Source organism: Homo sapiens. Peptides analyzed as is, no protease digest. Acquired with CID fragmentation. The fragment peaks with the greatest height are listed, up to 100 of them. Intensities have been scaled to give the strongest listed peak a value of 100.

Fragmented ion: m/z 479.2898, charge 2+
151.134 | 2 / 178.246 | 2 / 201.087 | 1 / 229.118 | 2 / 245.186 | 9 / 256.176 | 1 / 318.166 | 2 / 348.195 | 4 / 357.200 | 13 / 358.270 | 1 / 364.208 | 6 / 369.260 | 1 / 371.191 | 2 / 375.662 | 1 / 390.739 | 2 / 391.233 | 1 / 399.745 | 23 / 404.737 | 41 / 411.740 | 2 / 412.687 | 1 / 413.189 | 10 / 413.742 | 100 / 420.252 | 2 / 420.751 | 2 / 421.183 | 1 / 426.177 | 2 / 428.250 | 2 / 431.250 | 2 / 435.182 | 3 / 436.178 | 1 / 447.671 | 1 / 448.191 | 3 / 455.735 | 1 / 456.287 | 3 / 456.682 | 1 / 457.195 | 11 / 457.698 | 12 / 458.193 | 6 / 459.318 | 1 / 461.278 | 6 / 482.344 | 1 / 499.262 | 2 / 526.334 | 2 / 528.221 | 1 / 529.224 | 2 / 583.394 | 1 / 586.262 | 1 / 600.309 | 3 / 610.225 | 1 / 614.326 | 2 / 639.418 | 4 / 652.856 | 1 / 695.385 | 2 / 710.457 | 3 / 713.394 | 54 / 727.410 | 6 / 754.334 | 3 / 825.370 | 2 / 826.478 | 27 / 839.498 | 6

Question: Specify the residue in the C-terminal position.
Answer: Leucine or isoleucine [L/I].

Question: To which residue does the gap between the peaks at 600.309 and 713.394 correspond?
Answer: The match is leucine or isoleucine (L/I): gap 113.085, residue mass 113.084.

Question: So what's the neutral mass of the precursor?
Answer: It is 956.565 Da, since (m/z − 1.00728) × 2 gives that value.

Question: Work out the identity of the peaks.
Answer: 245.19 = y2, 256.18 = b2, 348.20 = b7-18^2, 357.20 = b7^2, 358.27 = y3, 404.74 = b8-18^2, 413.74 = b8^2, 420.75 = y8-18^2, 459.32 = y4, 499.26 = b5, 600.31 = b6, 695.39 = b7-18, 713.39 = b7, 826.48 = b8

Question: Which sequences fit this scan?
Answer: VRDGATLIL
Assignment confidence: 0.99
Other contenders: none found

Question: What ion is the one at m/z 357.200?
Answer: The m/z 357.200 peak is b7^2, meaning the first 7 residues (VRDGATL), charge 2+.

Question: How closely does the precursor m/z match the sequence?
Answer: -0.5 ppm, based on a calculated m/z of 479.2900.